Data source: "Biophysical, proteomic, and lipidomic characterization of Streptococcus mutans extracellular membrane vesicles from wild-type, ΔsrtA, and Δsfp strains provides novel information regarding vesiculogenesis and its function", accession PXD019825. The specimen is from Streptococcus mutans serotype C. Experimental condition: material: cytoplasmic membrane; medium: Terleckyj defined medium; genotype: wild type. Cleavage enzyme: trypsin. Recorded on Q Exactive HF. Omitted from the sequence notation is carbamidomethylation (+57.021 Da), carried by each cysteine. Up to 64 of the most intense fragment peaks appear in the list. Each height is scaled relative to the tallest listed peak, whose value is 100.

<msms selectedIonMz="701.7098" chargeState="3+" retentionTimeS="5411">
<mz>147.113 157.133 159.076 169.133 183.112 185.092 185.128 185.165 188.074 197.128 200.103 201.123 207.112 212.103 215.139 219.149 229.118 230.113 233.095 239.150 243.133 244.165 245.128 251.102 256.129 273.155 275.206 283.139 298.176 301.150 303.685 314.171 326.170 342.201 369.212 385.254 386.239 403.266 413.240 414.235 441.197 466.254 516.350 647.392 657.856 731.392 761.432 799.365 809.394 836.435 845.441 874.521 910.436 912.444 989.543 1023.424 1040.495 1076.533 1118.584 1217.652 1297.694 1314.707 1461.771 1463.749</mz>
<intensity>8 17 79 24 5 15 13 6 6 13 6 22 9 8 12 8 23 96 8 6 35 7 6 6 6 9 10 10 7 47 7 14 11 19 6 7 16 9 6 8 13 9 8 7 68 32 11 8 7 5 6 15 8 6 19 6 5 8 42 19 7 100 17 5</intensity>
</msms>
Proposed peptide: TGAAIEVFPVEDLNMIQKK
Certainty: 99%
Molecular formula: C94H155N23O29S
Calculated mass: 2102.1082 Da
Matched intensity: 84%
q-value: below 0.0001
Source protein: Shikimate dehydrogenase (NADP(+)) (aroE, Q8DUW3)
Residues: 175-193
Organism: Streptococcus mutans
Stretches of unproven order: T1-G2, E6-V7
Annotation: 147.113 (y1+), 157.133 (int(AI-CO)), 159.076 (b2+), 169.133 (int(PV-CO)), 185.128 (int(AI)), 197.128 (int(PV)), 200.103 (int(GAA)), 201.123 (int(EV-CO)), 212.103 (b3-H2O+), 215.139 (int(IE-CO)), 229.118 (int(EV)), 230.113 (b3+), 243.133 (int(IE)), 245.128 (int(FP)), 273.155 (a4+), 275.206 (y2+), 283.139 (b4-H2O+), 301.150 (b4+), 314.171 (int(AIE)), 326.170 (int(PVE)), 342.201 (int(IEV)), 385.254 (y3-H2O+), 386.239 (y3-NH3+), 403.266 (y3+), 413.240 (int(AIEV)), 414.235 (b5+), 441.197 (int(PVED)), 516.350 (y4+), 647.392 (y5+), 657.856 (y11++), 731.392 (y12++), 761.432 (y6+), 836.435 (y14-H2O++), 845.441 (y14++), 874.521 (y7+), 989.543 (y8+), 1118.584 (y9+), 1217.652 (y10+), 1314.707 (y11+), 1461.771 (y12+)